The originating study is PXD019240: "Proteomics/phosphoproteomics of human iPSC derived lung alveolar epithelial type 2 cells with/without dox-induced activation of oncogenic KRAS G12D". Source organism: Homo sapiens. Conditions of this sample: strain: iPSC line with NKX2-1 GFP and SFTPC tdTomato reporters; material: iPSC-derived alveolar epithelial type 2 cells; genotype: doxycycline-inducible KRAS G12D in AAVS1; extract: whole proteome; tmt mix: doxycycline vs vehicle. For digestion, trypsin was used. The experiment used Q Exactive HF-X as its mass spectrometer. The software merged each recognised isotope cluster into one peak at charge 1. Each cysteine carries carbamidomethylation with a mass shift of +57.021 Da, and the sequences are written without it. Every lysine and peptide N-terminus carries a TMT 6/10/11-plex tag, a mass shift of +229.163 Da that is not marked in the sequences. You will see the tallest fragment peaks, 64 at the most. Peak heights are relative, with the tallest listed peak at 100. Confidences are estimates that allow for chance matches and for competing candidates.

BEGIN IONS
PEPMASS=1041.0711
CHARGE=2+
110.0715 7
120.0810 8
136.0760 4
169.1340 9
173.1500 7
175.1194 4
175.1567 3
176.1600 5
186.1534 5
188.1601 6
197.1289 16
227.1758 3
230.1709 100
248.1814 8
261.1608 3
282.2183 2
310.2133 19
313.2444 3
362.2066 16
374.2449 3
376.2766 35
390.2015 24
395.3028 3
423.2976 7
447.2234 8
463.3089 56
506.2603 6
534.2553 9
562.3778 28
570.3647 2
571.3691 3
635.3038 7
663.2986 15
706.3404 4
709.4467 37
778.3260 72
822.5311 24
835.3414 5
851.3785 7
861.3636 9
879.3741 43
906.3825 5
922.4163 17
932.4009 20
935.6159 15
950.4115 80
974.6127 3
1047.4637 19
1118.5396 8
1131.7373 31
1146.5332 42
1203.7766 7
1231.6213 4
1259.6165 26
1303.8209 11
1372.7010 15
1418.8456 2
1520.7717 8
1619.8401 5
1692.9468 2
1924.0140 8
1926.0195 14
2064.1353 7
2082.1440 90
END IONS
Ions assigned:
m/z 376.2766: y1 +K
m/z 463.3089: y2 +S
m/z 562.3778: y3 +V
m/z 709.4467: y4 +F
m/z 822.5311: y5 +I
m/z 935.6159: y6 +I
m/z 1131.7373: y8 +PV
m/z 1303.8209: y10 +TA
m/z 1418.8456: y11 +D
m/z 390.2015: b1 +C
m/z 447.2234: b2 +G
m/z 534.2553: b3 +S
m/z 663.2986: b4 +E
m/z 778.3260: b5 +D
m/z 879.3741: b6 +T
m/z 950.4115: b7 +A
m/z 1047.4637: b8 +P
m/z 1146.5332: b9 +V
m/z 1259.6165: b10 +I
m/z 1372.7010: b11 +I
m/z 861.3636: b6-H2O
m/z 932.4009: b7-H2O
m/z 362.2066: a1
m/z 506.2603: a3
m/z 635.3038: a4
m/z 851.3785: a6
m/z 922.4163: a7
m/z 1118.5396: a9
m/z 1231.6213: a10
m/z 169.1340: PV-CO internal
m/z 197.1289: PV internal
m/z 227.1758: II internal
m/z 261.1608: IF internal
m/z 310.2133: PVI internal
m/z 374.2449: IIF internal
m/z 423.2976: PVII internal
m/z 570.3647: PVIIF internal
m/z 120.0810: Imm-F
m/z 230.1709: whole tag
Possible sequences:
1. CGSEDTAPVIIFVSK | 99%
PTMs: only the fixed ones
Precursor mass error: -0.2 ppm
Backbone bonds with an ion: 14 of 14
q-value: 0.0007
Residues the ladder does not order: none